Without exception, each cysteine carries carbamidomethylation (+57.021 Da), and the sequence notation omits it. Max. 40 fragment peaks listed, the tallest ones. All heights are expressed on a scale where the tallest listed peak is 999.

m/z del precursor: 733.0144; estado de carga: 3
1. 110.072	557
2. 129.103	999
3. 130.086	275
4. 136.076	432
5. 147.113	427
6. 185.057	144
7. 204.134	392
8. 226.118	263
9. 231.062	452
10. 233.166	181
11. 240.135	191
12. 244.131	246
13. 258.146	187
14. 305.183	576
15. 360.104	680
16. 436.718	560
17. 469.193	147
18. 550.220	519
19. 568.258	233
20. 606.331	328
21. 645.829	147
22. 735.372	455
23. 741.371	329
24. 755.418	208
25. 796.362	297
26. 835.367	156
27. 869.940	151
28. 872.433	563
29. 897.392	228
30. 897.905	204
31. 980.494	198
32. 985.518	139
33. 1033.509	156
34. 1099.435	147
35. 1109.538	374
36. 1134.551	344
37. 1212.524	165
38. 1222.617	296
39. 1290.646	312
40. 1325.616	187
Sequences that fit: {"DDEVEKHMDIIHEMAVTGK": 0.99}
Mods: none
Formula: C92H149N25O33S2
Error: +1.0 ppm
Share of listed intensity explained: 70%
Bonds covered: 13 of 18
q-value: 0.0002
Protein: Oxidative stress glutamate synthase (CD630_08280, Q18A21)
Taxon: Clostridioides difficile
Precursor neutral mass: 2196.021 Da
Order not shown by the fragments: E5-K6, H7-D9, M14-A15
What each peak is: immonium H 110.07; y1-18 129.10; y1-17 130.09; y1 147.11; y2 204.13; b2 231.06; internal EK-18 240.14; internal EK 258.15; y3 305.18; b3 360.10; y8^2 436.72; b9^2 550.22; y6 606.33; y7 735.37; y13^2 741.37; b13^2 796.36; b7-18 835.37; y15^2 869.94; y8 872.43; b15^2 897.39; y9 985.52; b9 1099.44; b10 1212.52; b11 1325.62

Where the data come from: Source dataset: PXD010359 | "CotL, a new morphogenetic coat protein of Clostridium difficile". Organism: Clostridioides difficile 630. Sample details: strain: 630; material: spores; extract: total spore proteins, urea 8 M. The protease used was trypsin. Note that the data were acquired on Q Exactive HF with HCD fragmentation.